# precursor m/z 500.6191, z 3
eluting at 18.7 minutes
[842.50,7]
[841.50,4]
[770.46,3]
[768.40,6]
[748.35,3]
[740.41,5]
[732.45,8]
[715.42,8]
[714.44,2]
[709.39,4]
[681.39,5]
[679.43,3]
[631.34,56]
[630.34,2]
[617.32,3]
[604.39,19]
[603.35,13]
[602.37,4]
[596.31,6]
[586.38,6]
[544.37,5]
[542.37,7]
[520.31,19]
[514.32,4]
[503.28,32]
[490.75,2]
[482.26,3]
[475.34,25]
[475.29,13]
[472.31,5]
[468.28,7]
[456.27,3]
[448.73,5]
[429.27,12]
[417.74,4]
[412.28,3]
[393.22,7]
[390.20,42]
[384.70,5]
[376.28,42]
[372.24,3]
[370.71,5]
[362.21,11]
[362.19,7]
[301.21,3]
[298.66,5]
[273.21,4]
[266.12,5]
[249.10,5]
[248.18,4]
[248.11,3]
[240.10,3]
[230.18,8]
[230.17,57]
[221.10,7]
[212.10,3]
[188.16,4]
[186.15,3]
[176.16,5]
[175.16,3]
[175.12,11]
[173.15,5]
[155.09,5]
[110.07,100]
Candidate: [TMT6plex]-C[Carbamidomethyl]LQHQEVK[TMT6plex], 0.99
Molecular formula: C59[13C]8H112N16[15N]2O18S | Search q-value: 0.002 | From protein: 5-formyltetrahydrofolate cyclo-ligase (MTHFS, P49914) | Position in protein: 160-167 | Neutral mass: 1498.835 Da
Peak assignments:
imm. H: 110.07
intact tag: 230.17
int(QH): 266.12
a1: 362.21
y1: 376.28
b4++: 384.70
b1: 390.20
b5++: 448.73
a2: 475.29
y2: 475.34
b2: 503.28
y3-H2O: 586.38
a3: 603.35
y3: 604.39
b3: 631.34
y4-H2O: 714.44
y4-NH3: 715.42
y4: 732.45
a4: 740.41
b4: 768.40

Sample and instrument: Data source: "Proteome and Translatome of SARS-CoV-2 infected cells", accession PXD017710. The sample was taken from Homo sapiens. Experimental condition: run type: fraction series; material: cells; fraction: 4. Digestion enzyme: trypsin. Measured on Q Exactive HF (HCD).